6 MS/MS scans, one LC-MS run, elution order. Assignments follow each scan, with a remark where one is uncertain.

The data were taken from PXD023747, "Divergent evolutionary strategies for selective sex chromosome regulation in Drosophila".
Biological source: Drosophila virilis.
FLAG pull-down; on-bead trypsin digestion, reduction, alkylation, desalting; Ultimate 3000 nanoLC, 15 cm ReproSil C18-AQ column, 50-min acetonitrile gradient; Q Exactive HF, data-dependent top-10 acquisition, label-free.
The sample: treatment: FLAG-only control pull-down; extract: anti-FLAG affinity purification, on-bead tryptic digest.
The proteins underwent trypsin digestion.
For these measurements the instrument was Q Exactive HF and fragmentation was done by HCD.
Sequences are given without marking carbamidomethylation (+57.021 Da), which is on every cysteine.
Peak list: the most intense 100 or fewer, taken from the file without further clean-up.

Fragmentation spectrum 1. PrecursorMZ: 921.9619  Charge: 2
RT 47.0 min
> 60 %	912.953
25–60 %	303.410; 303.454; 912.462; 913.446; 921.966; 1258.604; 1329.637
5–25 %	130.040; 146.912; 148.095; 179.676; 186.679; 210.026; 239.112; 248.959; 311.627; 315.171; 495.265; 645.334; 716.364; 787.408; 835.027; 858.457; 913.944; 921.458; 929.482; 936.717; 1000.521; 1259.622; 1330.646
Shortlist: {"QQQKAEEAAAAAAAAEQR isolated at M+1": "90%"}
Annotated peaks: b2-18 (239.11), b4-18 (495.27), y6 (645.33), y7 (716.36), y8 (787.41), p-18^2 (912.46), p-17^2 (912.95), p^2 (921.46), p^2 13C (921.97), y10 (929.48), y11 (1000.52), y13 (1258.60), y14 (1329.64), y14 13C (1330.65)

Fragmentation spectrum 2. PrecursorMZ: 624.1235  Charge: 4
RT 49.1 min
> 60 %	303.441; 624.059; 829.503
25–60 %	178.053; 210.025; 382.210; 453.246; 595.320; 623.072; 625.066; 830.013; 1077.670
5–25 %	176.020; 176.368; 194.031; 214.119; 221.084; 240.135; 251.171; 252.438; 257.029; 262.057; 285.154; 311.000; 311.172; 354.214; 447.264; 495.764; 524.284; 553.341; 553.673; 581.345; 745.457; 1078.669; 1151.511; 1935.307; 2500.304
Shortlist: {"APAAAAAAAAVPAAAAAKPAAKPAVAKPK": "90%"}
Annotated peaks: AAA internal (214.12), b3 (240.14), AAAA internal (285.15), b4 (311.17), a5 (354.21), b5 (382.21), b6 (453.25), b7 (524.28), y18^3 (553.34), y18^3 13C (553.67), b8 (595.32), y18^2 (829.50), y11 (1077.67), y11 13C (1078.67)

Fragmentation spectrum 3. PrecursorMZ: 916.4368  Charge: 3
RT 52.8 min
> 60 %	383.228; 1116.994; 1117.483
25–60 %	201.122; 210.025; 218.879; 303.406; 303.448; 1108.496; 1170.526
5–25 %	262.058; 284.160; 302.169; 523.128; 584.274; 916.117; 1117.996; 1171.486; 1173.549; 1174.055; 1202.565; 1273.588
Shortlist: {"SLTVIPQHMGGGGGGGGLGGTAANDAGGHKD isolated at M+1": "60%"}
Annotated peaks: b2 (201.12), b3-18 (284.16), b3 (302.17), b4-18 (383.23), y6 (584.27), y26-17^2 (1108.50), y26^2 (1116.99), y13 (1170.53), y27^2 (1173.55), y27^2 13C (1174.06), y29^2 (1273.59)

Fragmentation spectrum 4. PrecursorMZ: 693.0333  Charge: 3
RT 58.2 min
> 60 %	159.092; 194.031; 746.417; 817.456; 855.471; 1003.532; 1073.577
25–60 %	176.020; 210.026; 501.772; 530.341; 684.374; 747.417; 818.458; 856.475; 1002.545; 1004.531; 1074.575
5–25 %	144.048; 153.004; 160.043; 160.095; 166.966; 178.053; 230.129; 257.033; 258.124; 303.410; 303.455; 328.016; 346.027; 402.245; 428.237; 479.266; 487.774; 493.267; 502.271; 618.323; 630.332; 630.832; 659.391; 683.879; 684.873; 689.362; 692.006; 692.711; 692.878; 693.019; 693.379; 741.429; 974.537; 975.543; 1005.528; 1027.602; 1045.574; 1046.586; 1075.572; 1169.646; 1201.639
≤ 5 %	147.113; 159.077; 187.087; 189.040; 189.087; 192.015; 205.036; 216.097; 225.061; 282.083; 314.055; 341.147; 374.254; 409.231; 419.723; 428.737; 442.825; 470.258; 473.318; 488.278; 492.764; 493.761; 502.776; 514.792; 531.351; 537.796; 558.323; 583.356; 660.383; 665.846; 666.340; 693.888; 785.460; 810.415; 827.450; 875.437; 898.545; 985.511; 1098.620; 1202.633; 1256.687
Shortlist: {"ALRLETGNFAWASEGVARK isolated at M+1": "90%"}
Annotated peaks: y1 (147.11), TG internal (159.08), Imm-W (159.09), Imm-W 13C (160.10), AW-28 internal (230.13), AW internal (258.12), y3 (374.25), y8^2 (409.23), b8-17^2 (419.72), b8^2 (428.24), b8^2 13C (428.74), y4 (473.32), b9-18^2 (492.76), b9-17^2 (493.27), y9-17^2 (493.76), b9^2 (501.77), b9^2 13C (502.27), b9^2 13C2 (502.78), y5 (530.34), y10^2 (537.80), b5 (583.36), b11^2 (630.33), b11^2 13C (630.83), y6 (659.39), b12^2 (665.85), p^3 (692.71), b7 (741.43), y7 (746.42), y7 13C (747.42), y8 (817.46), y8 13C (818.46), b8 (855.47), b8 13C (856.48), b9-17 (985.51), b9 (1002.55), y9 (1003.53), y9 13C (1004.53), y9 13C2 (1005.53), b10 (1073.58), b10 13C (1074.58), b10 13C2 (1075.57)

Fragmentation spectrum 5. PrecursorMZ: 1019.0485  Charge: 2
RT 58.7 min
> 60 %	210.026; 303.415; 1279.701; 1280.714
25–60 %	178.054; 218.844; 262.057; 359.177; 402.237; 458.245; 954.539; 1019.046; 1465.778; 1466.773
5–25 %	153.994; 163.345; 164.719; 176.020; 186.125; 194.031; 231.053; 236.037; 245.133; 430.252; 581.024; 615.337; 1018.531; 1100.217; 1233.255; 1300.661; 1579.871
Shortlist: {"IMNVIGEPIDERGPIPSAK isolated at M+1": "90%"}
Annotated peaks: b2 (245.13), b3 (359.18), y4 (402.24), a4 (430.25), b4 (458.25), y9 (954.54), y12 (1279.70), y12 13C (1280.71), y14 (1465.78), y14 13C (1466.77)

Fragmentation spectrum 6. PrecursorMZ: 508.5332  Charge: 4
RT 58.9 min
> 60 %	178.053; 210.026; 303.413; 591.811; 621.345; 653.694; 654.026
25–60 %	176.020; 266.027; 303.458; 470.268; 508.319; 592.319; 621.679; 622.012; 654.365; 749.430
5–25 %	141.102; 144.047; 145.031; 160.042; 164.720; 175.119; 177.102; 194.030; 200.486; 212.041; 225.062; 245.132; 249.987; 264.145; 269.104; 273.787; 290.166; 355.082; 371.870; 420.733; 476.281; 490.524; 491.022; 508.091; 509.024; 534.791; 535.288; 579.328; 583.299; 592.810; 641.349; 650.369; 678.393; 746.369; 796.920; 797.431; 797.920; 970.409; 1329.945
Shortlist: {"APIRPDVVNEVHQLMRR isolated at M+1": "99%"}
Annotated peaks: a2 (141.10), y1 (175.12), y6^2 (420.73), y7^2 (470.27), y16^4 (490.52), y8^2 (534.79), y8^2 13C (535.29), PIRPD internal (579.33), y9-17^2 (583.30), y9^2 (591.81), y15^3 (621.35), y15^3 13C (621.68), y15^3 13C2 (622.01), y10^2 (641.35), b6 (650.37), y16^3 (653.69), y16^3 13C (654.03), y16^3 13C2 (654.37), PIRPDV internal (678.39), b7 (749.43), y13^2 (796.92)